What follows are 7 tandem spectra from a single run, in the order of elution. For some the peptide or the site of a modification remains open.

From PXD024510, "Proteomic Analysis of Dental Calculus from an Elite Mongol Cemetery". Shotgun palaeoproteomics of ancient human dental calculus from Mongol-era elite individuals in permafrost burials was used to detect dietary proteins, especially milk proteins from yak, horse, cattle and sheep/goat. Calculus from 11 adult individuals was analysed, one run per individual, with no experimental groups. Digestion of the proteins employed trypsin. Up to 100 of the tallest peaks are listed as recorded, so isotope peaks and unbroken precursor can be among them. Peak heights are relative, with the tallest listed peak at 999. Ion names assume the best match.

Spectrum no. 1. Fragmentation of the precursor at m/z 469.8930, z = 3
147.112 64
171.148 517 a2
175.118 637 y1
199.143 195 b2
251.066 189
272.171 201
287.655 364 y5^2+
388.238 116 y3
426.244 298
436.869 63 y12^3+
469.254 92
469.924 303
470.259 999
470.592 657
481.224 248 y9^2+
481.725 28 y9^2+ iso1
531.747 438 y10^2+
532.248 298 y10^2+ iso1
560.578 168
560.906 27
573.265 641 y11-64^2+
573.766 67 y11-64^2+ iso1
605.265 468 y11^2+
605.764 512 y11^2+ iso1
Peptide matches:
- VVM[Oxidation]TANSDAN[Deamidated]GRR [confident, 98%]

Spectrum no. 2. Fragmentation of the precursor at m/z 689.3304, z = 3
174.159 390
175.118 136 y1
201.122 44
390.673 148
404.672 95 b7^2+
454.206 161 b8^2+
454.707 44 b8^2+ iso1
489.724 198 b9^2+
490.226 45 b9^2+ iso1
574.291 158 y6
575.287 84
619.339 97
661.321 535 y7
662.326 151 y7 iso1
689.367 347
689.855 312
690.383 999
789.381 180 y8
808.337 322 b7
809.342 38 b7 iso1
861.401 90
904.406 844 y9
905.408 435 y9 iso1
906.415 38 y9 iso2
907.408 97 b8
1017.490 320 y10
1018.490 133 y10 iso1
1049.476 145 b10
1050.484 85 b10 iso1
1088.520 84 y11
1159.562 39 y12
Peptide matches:
- M[Oxidation]RN[Deamidated]GQGFVAALDQSGGSTPR [likely, 75%]
- M[Oxidation]RNGQ[Deamidated]GFVAALDQSGGSTPR [unlikely, 10%]
Same sequence; the site is what is uncertain.

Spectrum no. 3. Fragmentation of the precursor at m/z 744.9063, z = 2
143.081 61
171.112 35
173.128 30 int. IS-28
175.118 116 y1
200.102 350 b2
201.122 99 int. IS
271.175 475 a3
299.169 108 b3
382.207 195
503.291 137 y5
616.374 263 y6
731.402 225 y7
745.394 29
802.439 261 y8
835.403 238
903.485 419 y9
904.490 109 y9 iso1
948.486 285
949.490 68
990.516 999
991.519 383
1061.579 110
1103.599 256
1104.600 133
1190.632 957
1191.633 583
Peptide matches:
- AQVGVETADISLAGR with an M+2 precursor [confident, 99%]

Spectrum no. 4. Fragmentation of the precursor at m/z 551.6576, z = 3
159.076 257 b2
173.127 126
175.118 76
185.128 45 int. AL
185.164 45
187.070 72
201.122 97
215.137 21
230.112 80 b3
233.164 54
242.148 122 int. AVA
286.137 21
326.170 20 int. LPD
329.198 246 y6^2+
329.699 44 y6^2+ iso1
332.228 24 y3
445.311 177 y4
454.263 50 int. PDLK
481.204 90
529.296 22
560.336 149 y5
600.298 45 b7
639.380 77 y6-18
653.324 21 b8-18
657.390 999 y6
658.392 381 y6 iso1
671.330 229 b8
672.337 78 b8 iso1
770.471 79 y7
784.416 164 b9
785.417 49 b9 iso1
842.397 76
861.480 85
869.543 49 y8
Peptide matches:
- TGAAQ[Deamidated]AVALVLPDLKGK [probable, 95%]

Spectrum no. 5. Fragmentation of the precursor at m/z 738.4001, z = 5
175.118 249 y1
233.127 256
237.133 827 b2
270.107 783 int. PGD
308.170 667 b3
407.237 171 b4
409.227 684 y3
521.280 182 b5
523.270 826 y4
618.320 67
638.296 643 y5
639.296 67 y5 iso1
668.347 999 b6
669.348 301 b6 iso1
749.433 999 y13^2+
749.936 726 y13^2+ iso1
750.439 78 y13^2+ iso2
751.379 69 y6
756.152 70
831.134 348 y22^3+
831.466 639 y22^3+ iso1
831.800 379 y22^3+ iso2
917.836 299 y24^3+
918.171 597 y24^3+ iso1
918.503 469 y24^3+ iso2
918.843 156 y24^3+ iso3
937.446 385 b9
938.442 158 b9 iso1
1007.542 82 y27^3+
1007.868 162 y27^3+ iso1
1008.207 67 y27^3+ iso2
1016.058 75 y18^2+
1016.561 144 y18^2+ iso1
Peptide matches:
- VHAVNFPGDPYPIHIDATFVPLRPGLIIN[Deamidated]NPHR [likely, 80%]
- VHAVNFPGDPYPIHIDATFVPLRPGLIINN[Deamidated]PHR [unlikely, 10%]
Same sequence; the site is what is uncertain.

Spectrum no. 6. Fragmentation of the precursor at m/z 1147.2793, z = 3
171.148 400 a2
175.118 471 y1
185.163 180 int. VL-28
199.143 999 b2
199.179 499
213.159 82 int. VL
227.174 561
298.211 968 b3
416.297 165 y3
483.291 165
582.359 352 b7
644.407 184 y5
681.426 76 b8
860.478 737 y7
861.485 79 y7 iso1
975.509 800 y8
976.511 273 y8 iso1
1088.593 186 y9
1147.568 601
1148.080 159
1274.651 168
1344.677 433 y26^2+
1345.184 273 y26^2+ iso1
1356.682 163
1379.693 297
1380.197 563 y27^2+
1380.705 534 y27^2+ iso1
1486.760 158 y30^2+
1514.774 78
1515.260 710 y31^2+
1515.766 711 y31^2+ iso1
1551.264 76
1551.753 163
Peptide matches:
- VVVLGGGVAGQNAAN[Deamidated]IAM[Oxidation]GLGADVTVLDTDLDKLR [unlikely, 30%]
- VVVLGGGVAGQN[Deamidated]AANIAM[Oxidation]GLGADVTVLDTDLDKLR [unlikely, 30%]
- VVVLGGGVAGQ[Deamidated]NAANIAM[Oxidation]GLGADVTVLDTDLDKLR [unlikely, 25%]
Same sequence; the site is what is uncertain.

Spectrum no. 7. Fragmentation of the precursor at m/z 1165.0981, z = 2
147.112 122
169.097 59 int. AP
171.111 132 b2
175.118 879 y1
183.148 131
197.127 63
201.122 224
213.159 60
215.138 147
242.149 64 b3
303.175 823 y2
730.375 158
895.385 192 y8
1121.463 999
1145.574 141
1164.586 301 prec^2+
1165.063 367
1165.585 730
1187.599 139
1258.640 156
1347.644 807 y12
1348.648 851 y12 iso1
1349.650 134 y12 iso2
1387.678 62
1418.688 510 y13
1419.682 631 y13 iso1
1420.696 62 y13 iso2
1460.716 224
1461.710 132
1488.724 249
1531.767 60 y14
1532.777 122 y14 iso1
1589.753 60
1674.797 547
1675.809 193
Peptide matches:
- AVANVNDIIAPEIIGYDAADQR with an M+1 precursor [probable, 85%]